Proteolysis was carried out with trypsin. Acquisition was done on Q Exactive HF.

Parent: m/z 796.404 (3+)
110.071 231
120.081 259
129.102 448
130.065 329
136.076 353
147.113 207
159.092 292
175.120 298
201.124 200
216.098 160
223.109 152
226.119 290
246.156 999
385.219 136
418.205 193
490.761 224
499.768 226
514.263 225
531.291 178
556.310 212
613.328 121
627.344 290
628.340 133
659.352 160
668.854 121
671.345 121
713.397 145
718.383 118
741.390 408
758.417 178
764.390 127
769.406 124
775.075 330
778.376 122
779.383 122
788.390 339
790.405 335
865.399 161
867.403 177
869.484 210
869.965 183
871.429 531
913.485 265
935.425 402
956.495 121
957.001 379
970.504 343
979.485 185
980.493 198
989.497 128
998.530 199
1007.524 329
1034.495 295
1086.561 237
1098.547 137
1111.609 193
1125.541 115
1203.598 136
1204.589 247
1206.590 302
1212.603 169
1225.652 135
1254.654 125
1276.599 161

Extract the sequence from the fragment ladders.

The neutral mass of the precursor (m/z 796.404, 3+) is 2386.190 Da.

In the y series, reading runs from the C-terminus and begins at water plus a proton (19.018):
y1 175.120: +156.102 = R
y2 246.156: +71.036 = A
y4 418.205: +172.049 = a gap, perhaps D + G
y5 531.291: +113.086 = L/I
y6 659.352: +128.061 = Q
y7 788.390: +129.038 = E
y8 935.425: +147.035 = M(+15.99)
y9 1034.495: +99.070 = V
y11 1276.599: +242.104 = a gap, perhaps N + Q
Taking the last y ion from MH+ leaves 1110.60 = a gap, not read here

Stepping through the b ions from the N-terminus, beginning from a proton (1.007):
b? 385.219: +384.212 = a gap, not read here
b? 514.263: +129.044 = E
b? 627.344: +113.081 = L/I
b? 741.390: +114.046 = N
b? 869.484: +128.094 = K
b? 998.530: +129.046 = E
b? 1111.609: +113.079 = L/I
b? 1225.652: +114.043 = N

Given the precursor mass, the b ion at 1225.652 and the y ion at 1034.495 break bonds that are 128.06 apart: Q

Reading, N- to C-terminus: {384.212}ELNKELNQVM(ox)EQL{172.049}AR (unresolved stretches are given as masses). Leu and Ile weigh the same, so both are written L.

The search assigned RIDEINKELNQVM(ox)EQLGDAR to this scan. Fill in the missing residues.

The gap of 384.212 is RID, calculated 384.212.
The gap of 172.049 is GD, calculated 172.048.
Calculated mass 2386.191 Da; observed 2386.190 Da.

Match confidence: very high, 99%
Peak assignments: 246.16 [y2], 871.43 [y8-CH4SO], 741.39 [b6], 935.43 [y8], 788.39 [y7], 790.41 [precursor-H2O+++], 775.08 [precursor-CH4SO+++], 175.12 [y1], 1034.50 [y9], 627.34 [b5], 499.77 [b8++], 514.26 [b4], 490.76 [b8-H2O++], 556.31 [b9++], 869.48 [b7], 998.53 [b8], 1111.61 [b9], 418.21 [y4], 531.29 [y5], 1212.60 [y11-CH4SO], 1276.60 [y11], 659.35 [y6], 713.40 [a6], 1098.55 [b19-NH3++], 385.22 [b3], 1225.65 [b10], 668.85 [b11-NH3++], 613.33 [b10++], 718.38 [b12-NH3++]